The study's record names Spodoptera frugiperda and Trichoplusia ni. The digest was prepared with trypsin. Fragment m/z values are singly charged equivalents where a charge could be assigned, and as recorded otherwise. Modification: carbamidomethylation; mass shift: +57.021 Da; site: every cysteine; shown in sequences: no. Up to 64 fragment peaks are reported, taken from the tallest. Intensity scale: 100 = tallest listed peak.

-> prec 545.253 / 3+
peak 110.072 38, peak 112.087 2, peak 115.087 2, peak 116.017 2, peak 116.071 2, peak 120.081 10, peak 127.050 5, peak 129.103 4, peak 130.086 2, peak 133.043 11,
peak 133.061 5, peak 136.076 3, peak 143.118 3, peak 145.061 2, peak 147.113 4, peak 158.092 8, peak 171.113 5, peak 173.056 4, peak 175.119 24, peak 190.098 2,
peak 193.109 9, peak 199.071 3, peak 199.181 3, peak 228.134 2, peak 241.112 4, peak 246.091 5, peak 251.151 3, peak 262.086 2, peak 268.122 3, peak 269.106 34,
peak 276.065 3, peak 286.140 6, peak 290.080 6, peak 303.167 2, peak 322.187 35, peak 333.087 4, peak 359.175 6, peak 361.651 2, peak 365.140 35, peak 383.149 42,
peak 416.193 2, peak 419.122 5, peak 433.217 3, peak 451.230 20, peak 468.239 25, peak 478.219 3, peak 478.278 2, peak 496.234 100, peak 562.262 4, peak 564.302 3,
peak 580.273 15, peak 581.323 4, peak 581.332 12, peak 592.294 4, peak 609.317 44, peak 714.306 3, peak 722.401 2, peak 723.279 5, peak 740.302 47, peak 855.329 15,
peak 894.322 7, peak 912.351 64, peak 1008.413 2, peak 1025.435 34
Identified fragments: y1 +R 175.12, y2 +F 322.19, y3 +E 451.23, y4 +E 580.27, y5 +C 740.30, y6 +D 855.33, y7 +G 912.35, y8 +L 1025.44, b2 +HM 269.11, b3 +N 383.15, b4 +L 496.23, b5 +I 609.32, b6 +L 722.40, y1-NH3 158.09, y3-H2O 433.22, y4-H2O 562.26, y5-NH3 723.28, y5-H2O++ 361.65, y8-NH3 1008.41, b3-H2O 365.14, b4-H2O 478.22, b5-NH3 592.29, a2 241.11, a4 468.24, a5 581.32, int. LG-CO 143.12, int. GD-CO 145.06, int. LG 171.11, int. GD 173.06, int. NL 228.13, int. MN 246.09, int. CE-CO 262.09, int. DC 276.07, int. LGD 286.14, int. CE 290.08, int. GDC 333.09, int. MNL 359.18, int. CEE 419.12, immonium H 110.07, immonium R-NH3 112.09, immonium F 120.08, immonium C(cam) 133.04
Assignment: HMNLILGDCEEFR
Estimated probability: 99%
Elemental formula: C69H108N20O22S2
Matched intensity: 89%
Bond coverage: 11 of 12
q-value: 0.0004
Protein match: Sm protein B (LOC118273054, A0A2H1VQ91)
Protein positions: 37-49
Organism: Spodoptera frugiperda
Residues whose order the peaks leave open: H1-M2